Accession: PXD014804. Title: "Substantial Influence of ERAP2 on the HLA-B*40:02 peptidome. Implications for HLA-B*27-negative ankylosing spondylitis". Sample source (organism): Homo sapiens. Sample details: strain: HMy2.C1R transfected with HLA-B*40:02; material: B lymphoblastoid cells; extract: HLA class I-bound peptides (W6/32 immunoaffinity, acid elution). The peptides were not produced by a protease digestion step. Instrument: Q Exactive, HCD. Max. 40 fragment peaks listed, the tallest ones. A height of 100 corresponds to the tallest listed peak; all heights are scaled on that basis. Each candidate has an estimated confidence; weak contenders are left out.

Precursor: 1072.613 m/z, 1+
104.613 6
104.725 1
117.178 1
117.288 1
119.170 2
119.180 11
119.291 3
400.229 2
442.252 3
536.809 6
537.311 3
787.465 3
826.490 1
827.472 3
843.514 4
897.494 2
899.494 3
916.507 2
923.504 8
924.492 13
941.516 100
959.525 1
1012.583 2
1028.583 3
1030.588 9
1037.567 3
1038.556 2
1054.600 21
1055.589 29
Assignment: RERGITIDI
Confidence: likely, 75%
Other possibilities: RERGITLDL (unlikely, 25%)
I/L variants: identical fragment masses.
Observed mass: 1071.606 Da
Peak labels (first sequence):
b3 442.252
y7 787.465
b7 826.490
y8 916.507
b8-18 923.504
b8-17 924.492
b8 941.516
p-18 1054.600
p-17 1055.589